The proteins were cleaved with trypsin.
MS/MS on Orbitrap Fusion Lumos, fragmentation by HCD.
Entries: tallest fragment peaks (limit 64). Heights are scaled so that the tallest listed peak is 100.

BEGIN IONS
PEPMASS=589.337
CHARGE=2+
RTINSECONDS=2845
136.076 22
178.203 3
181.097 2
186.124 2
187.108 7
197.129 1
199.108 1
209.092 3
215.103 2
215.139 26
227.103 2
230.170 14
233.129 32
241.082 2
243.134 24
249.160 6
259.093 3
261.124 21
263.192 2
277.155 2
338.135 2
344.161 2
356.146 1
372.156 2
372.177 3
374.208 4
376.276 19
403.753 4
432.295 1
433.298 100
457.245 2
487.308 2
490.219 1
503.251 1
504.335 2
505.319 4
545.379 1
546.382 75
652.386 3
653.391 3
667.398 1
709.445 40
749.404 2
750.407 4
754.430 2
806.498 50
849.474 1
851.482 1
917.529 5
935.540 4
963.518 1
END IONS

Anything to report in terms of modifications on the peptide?
Yes. Modification list: a TMT 6/10/11-plex tag on K8.

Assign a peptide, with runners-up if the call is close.
LEEPYLGK[+229.1629]
Certainty: 0.99
Other contenders: none

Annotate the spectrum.
imm. Y 136.076, internal EP-CO 199.108, internal EP-H2O 209.092, a2 215.139, internal EP 227.103, intact tag 230.170, internal PY-CO 233.129, internal EE-H2O 241.082, b2 243.134, internal YL-CO 249.160, internal EE 259.093, internal PY 261.124, internal YL 277.155, internal EEP-H2O 338.135, internal EEP 356.146, b3 372.177, internal PYL 374.208, y1 376.276, y5²⁺ 403.753, y2 433.298, internal EPYL 503.251, y3 546.382, y4 709.445, y5 806.498, y6-H2O 917.529, y6 935.540

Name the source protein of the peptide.
Complement C3 (C3, P01027), residues 1202 to 1209.

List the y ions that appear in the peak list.
y1, y2, y3, y4, y5 and y6.

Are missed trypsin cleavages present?
No missed sites.

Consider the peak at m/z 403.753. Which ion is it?
m/z 403.753 represents y5²⁺, namely the last 5 residues (PYLGK), charge 2+.